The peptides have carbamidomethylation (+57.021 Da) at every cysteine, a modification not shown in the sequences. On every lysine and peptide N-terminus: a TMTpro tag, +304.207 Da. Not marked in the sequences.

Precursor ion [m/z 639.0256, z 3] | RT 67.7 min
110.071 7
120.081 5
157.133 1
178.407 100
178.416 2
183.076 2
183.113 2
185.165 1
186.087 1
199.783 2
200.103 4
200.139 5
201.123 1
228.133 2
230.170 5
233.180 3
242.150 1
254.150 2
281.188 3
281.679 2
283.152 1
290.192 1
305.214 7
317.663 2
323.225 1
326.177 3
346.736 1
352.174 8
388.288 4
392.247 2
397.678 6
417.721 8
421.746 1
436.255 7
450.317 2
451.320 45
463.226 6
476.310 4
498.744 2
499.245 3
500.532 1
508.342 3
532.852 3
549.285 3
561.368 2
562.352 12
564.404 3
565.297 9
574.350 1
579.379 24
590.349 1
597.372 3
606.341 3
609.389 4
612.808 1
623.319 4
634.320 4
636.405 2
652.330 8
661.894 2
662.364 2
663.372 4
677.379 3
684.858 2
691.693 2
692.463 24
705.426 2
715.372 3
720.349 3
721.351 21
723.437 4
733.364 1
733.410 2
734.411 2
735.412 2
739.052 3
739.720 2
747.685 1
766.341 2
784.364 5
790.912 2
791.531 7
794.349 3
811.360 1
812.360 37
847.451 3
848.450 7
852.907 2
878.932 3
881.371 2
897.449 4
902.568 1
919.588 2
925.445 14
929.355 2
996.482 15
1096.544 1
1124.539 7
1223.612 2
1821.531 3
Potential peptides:
1) MESCLAQVLQK | 0.99
PTMs: only the fixed ones; Chemical formula: C70[13C]14H145N17[15N]4O24S2; Theoretical neutral mass: 1914.0564 Da; Explained intensity: 43%; Organism: Homo sapiens; Neutral mass: 1914.055 Da
Assignments:
| m/z | ion |
|---|---|
| 451.320 | y(1) |
| 579.379 | y(2) |
| 290.192 | y(2)^2 |
| 692.463 | y(3) |
| 346.736 | y(3)^2 |
| 791.531 | y(4) |
| 919.588 | y(5) |
| 436.255 | b(1) |
| 565.297 | b(2) |
| 652.330 | b(3) |
| 812.360 | b(4) |
| 925.445 | b(5) |
| 996.482 | b(6) |
| 1124.539 | b(7) |
| 1223.612 | b(8) |
| 561.368 | y(2)-H2O |
| 562.352 | y(2)-NH3 |
| 281.679 | y(2)-NH3^2 |
| 902.568 | y(5)-NH3 |
| 634.320 | b(3)-H2O |
| 794.349 | b(4)-H2O |
| 784.364 | a(4) |
| 897.449 | a(5) |
| 1096.544 | a(7) |
| 305.214 | whole tag |

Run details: Species of origin: Homo sapiens. The sample was digested using trypsin. Tandem mass spectra were obtained on Orbitrap Fusion Lumos by means of HCD fragmentation.